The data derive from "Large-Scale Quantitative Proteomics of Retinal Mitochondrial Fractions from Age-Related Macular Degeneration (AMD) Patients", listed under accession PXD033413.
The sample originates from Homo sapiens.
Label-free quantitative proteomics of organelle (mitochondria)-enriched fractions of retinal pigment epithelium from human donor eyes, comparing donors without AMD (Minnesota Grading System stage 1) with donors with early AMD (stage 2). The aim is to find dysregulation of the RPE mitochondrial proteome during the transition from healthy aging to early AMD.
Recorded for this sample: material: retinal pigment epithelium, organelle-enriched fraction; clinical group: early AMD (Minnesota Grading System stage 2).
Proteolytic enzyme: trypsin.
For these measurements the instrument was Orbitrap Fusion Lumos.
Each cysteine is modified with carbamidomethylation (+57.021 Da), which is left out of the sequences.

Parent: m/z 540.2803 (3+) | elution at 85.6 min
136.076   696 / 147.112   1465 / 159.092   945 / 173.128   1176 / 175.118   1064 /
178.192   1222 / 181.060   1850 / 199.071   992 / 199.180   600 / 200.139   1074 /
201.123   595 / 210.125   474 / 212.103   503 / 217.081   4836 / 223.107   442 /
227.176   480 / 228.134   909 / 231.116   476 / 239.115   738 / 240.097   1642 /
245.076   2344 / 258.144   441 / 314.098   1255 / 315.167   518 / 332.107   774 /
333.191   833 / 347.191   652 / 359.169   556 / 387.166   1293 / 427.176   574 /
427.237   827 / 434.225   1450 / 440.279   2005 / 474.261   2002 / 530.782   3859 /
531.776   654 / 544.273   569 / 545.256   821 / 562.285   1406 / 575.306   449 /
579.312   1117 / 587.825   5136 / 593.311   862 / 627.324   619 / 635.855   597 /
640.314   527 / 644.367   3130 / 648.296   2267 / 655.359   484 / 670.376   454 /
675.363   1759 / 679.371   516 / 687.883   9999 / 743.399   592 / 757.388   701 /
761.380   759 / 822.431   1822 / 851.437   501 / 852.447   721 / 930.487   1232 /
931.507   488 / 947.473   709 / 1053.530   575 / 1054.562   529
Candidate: DESLNIFQNLNRR [90%]
Chemical formula: C68H111N23O23; Calculated monoisotopic mass: 1617.8223 Da; Share of listed intensity explained: 48%; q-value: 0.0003; Protein's organism: Homo sapiens; Neutral mass: 1617.819 Da
Assignments: 173.128 -> SL-CO internal; 175.118 -> y1; 200.139 -> LN-CO internal; 201.123 -> SL internal; 217.081 -> a2; 228.134 -> LN internal; 245.076 -> b2; 314.098 -> b3-H2O; 315.167 -> SLN internal; 332.107 -> b3; 474.261 -> y7++; 579.312 -> y9-NH3++; 587.825 -> y9++; 635.855 -> y10-NH3++; 644.367 -> y10++; 655.359 -> y5-NH3; 679.371 -> y11-NH3++; 687.883 -> y11++; 743.399 -> y12-H2O++; 930.487 -> y7-NH3